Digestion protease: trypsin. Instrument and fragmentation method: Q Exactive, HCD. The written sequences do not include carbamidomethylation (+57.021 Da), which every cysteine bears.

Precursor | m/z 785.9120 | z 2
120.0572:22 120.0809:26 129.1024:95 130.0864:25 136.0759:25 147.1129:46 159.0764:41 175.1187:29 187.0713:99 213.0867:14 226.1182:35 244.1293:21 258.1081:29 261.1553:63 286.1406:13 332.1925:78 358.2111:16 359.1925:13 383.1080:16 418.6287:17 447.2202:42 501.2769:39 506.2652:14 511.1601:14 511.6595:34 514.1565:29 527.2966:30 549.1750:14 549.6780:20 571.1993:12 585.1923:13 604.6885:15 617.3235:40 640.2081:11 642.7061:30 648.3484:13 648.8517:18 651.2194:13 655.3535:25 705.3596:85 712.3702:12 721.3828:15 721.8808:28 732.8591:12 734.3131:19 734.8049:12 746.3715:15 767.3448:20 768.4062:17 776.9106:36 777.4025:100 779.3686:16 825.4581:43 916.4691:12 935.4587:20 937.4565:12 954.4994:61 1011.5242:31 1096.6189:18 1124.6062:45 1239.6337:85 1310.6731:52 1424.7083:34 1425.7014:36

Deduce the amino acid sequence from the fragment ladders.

A precursor at m/z 785.9120 with charge 2+ means a neutral mass of 1569.809 Da.

Reading the y ions from the C-terminus, with water plus a proton (19.018) as the start:
y1 147.1129: +128.0951 = K
y2 261.1553: +114.0424 = N
y3 332.1925: +71.0372 = A
y4 447.2202: +115.0277 = D
y6 617.3235: +170.1033 = possibly A + V, or G + L/I
y7 746.3715: +129.0480 = E
y9 916.4691: +170.0976 = possibly A + V, or G + L/I
Mass difference, last y ion to MH+: 654.35 = an unassigned stretch

The b series goes from the N-terminus, and its starting value is a proton (1.007):
b ion 527.2966: +526.2893 = an unassigned stretch
b ion 655.3535: +128.0569 = Q
b ion 712.3702: +57.0167 = G
b ion 825.4581: +113.0879 = L/I
b ion 954.4994: +129.0413 = E
b ion 1011.5242: +57.0248 = G
b ion 1124.6062: +113.0820 = L/I
b ion 1239.6337: +115.0275 = D
b ion 1310.6731: +71.0394 = A
b ion 1424.7083: +114.0352 = N
From the end of the b ladder to the whole peptide (MH+, less water): 128.10 = K

Reading, N- to C-terminus: <526.2893>QGLEGLDANK (unresolved stretches are given as masses). Mass does not tell L from I, so L stands for either.

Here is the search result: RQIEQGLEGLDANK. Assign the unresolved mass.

526.2893 Da is RQIE, whose residues add up to 526.286.
Total: 1569.811 Da calculated, 1569.809 Da from the precursor.

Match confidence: 99%
Fragment assignments:
777.4025,prec-NH3^2
187.0713,internal EG
129.1024,y1-H2O
1239.6337,b11
332.1925,y3
261.1553,y2
954.4994,b8
1310.6731,b12
147.1129,y1
1124.6062,b10
825.4581,b7
447.2202,y4
159.0764,internal EG-CO
617.3235,y6
776.9106,prec-H2O^2
1425.7014,b13 M+1
1424.7083,b13
1011.5242,b9
527.2966,b4
258.1081,internal EQ
130.0864,y1-NH3
655.3535,b5
244.1293,y2-NH3
1096.6189,a10
746.3715,y7
506.2652,b9^2
286.1406,internal GLD
712.3702,b6
916.4691,y9